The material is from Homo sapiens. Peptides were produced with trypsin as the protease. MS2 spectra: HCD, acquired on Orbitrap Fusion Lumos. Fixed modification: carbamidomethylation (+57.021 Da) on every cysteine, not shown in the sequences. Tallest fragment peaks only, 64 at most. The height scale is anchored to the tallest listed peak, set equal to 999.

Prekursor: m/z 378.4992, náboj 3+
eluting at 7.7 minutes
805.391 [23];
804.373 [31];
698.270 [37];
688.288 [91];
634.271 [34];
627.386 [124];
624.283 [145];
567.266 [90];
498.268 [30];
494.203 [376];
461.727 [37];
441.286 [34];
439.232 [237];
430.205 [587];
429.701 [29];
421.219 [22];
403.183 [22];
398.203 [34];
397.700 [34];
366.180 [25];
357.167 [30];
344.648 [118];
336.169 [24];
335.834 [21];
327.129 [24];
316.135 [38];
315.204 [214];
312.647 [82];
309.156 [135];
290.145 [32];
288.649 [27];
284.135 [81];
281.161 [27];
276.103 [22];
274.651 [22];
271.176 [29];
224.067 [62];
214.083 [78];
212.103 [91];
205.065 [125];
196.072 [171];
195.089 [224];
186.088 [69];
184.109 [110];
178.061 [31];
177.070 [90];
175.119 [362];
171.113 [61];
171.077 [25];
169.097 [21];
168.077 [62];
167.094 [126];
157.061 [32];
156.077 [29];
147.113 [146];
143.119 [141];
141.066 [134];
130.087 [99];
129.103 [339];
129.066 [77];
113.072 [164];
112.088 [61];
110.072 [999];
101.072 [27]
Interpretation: M(ox)GAGLGHGM(ox)DR
Confidence in the match: confident, 99%
Alternatives: none close
Formula: C43H72N16O16S2
Calculated monoisotopic mass: 1132.4754 Da
Error: +0.4 ppm
Matched intensity: 57%
Bond coverage: 7 of 10
Source protein: Heterogeneous nuclear ribonucleoprotein M (HNRNPM, P52272)
Protein's organism: Homo sapiens
Observed mass: 1132.476 Da
Order taken from the database: M1-G2, G4-L5, G8-M9
Annotated peaks: 175.119 y1 +R, 290.145 y2 +D, 494.203 y4 +GM(ox), 316.135 y5(2+) +H, 688.288 y6 +G, 344.648 y6(2+), 429.701 y8(2+) +GL, 205.065 b2 +M(ox)G, 276.103 b3 +A, 430.205 y4-CH4SO, 567.266 y5-CH4SO, 284.135 y5-CH4SO(2+), 624.283 y6-CH4SO, 312.647 y6-CH4SO(2+), 397.700 y8-CH4SO(2+), 141.066 b2-CH4SO, 212.103 b3-CH4SO, 439.232 b6-CH4SO, 177.070 a2, 357.167 precursor-CH4SO(3+), 186.088 internal-GAG, 110.072 Imm-H, 112.088 Imm-R-NH3, 398.203 y8-CH4SO(2+) 13C